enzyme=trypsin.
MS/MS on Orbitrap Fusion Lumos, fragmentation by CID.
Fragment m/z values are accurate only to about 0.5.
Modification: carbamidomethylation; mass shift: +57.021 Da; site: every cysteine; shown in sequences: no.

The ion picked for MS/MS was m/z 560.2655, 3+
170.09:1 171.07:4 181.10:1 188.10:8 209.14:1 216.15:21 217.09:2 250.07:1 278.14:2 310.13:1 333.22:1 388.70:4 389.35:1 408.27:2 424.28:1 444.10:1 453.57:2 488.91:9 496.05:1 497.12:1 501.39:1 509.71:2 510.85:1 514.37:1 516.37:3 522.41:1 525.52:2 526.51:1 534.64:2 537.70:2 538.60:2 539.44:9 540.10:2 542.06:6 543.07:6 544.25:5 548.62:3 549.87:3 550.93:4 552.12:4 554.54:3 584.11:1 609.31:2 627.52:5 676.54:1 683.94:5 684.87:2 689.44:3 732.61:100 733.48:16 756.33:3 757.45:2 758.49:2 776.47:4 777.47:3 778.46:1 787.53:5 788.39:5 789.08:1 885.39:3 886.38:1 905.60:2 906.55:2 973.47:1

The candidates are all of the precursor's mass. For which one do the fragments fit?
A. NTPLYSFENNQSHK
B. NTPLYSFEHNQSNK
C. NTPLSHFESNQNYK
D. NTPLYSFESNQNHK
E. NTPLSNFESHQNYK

E; NTPLSNFESHQNYK. How many b and y ions does each candidate match? 6 for A, 5 for B, 10 for C, 6 for D and 15 for E.

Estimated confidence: 0.99
Peaks accounted for:
188.10  a2
216.15  b2
488.91  y12^3
609.31  b6-18
683.94  y11^2
689.44  y5
732.61  y12^2
776.47  y6
777.47  y6 13C